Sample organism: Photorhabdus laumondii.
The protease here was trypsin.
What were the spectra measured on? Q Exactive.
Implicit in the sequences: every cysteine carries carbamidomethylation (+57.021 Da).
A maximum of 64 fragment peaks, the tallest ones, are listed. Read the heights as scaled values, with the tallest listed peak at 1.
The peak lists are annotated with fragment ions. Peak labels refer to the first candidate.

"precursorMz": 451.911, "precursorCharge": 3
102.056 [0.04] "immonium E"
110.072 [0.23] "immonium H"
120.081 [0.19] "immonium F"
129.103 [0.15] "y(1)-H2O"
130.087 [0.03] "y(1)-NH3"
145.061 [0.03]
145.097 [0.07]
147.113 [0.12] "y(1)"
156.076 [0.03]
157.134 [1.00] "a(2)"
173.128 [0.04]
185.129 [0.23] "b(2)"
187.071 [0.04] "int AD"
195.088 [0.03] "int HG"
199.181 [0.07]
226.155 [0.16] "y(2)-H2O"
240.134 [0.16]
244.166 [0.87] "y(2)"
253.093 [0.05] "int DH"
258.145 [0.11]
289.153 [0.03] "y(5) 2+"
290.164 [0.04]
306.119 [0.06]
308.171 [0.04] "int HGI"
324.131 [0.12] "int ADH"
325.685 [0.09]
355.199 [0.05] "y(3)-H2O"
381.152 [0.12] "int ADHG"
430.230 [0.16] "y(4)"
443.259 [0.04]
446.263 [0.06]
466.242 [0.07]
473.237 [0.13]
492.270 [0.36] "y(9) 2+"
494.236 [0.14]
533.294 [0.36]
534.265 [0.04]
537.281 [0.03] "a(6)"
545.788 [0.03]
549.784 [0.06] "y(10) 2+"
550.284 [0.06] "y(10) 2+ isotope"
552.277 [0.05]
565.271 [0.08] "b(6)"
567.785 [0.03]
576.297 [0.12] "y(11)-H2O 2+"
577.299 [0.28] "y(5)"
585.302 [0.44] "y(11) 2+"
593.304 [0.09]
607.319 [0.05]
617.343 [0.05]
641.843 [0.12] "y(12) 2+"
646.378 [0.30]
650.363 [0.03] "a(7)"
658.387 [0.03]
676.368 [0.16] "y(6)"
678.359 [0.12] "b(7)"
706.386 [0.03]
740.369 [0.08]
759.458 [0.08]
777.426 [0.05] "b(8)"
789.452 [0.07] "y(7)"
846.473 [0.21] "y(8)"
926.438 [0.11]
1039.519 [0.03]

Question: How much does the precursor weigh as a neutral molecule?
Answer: 1352.711 Da, from (m/z − 1.00728) × 3.

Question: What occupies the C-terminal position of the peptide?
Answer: Lysine, K.

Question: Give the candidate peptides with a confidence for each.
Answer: ALADHGIVFGEPK
Conf.: 99%
Also possible: none close
Apparently also in the isolation window: GSLISGLEK [z=2] - b(2) 145.061, b(3) 258.145, y(4) 446.263, y(5) 533.294, y(6) 646.378, y(7) 759.458